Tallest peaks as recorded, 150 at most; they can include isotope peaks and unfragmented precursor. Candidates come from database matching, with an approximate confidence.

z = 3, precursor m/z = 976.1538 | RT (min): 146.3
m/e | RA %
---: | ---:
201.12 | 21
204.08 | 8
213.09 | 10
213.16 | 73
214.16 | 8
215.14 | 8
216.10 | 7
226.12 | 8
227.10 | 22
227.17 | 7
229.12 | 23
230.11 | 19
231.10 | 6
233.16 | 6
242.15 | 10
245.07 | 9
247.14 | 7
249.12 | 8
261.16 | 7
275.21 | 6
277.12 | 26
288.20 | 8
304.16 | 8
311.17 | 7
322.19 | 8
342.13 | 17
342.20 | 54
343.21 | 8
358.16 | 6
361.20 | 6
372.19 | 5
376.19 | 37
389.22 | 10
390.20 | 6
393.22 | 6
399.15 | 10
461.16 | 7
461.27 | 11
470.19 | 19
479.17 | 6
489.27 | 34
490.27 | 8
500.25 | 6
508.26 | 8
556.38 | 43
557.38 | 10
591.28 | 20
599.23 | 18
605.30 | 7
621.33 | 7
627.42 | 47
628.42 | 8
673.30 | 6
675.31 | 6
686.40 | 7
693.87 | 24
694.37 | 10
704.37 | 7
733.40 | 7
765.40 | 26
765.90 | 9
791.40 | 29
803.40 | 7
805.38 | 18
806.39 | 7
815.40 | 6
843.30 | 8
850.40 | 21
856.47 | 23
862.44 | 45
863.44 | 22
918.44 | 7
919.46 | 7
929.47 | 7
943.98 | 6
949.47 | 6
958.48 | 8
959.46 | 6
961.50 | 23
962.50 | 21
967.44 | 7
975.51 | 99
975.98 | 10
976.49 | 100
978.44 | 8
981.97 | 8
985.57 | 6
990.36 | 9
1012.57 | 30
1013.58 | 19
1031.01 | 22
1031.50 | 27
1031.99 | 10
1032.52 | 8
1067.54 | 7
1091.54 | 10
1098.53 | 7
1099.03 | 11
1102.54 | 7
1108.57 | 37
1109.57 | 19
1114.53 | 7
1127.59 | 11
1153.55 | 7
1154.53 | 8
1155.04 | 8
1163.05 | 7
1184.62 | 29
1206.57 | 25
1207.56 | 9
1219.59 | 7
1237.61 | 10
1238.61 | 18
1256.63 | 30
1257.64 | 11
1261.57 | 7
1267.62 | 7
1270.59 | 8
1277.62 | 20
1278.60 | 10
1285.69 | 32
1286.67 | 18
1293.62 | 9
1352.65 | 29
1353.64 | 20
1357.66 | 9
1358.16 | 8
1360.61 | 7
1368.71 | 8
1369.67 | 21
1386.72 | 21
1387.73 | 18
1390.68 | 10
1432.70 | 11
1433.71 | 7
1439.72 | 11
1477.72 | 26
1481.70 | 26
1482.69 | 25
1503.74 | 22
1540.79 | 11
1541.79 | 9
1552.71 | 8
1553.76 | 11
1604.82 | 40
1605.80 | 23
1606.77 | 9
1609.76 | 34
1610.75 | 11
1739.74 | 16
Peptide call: IVEFLQ(+0.98)SFDEITAM(+15.99)TGDGVNDAPALKK, probability 50%; IVEFLQSFDEITAM(+15.99)TGDGVNDAPALKK via the M+1 peak, probability 5%
Either deamidation, or the instrument picked a heavier isotope.
Precursor neutral mass: 2925.440 Da
Assignments for the first candidate: b(2)+ at 213.16, b(2)+ iso1 at 214.16, y(2)+ at 275.21, b(3)+ at 342.20, b(3)+ iso1 at 343.21, int DEI at 358.16, int VEF at 376.19, int EFL at 390.20, a(4)+ at 461.27, int Q(+0.98)SFD at 479.17, b(4)+ at 489.27, b(4)+ iso1 at 490.27, y(5)+ at 556.38, y(5)+ iso1 at 557.38, y(6)+ at 627.42, y(6)+ iso1 at 628.42, y(8)+ at 856.47, y(10)+ at 1012.57, y(10)+ iso1 at 1013.58, y(21)++ at 1098.53, y(21)++ iso1 at 1099.03, y(11)+ at 1127.59, y(22)-NH3++ at 1154.53, y(22)-NH3++ iso1 at 1155.04, y(22)++ at 1163.05, y(12)+ at 1184.62, y(23)++ at 1219.59, y(13)+ at 1285.69, y(25)++ at 1357.66, y(25)++ iso1 at 1358.16, y(14)-CH4SO+ at 1368.71, b(26)++ at 1390.68, y(14)+ at 1432.70, y(14)+ iso1 at 1433.71, b(13)-NH3+ at 1477.72, y(15)+ at 1503.74, y(16)-CH4SO+ at 1540.79, y(16)-CH4SO+ iso1 at 1541.79

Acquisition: The sample was prepared from Mus musculus. Recorded for this sample: material: whole brain; genotype: microglia-specific Grb2 knockout (Cx3cr1-Cre Grb2 fl/fl); health: hydrocephalus. Digested with trypsin. Instrument used: Q Exactive Plus. Fragmentation used: HCD.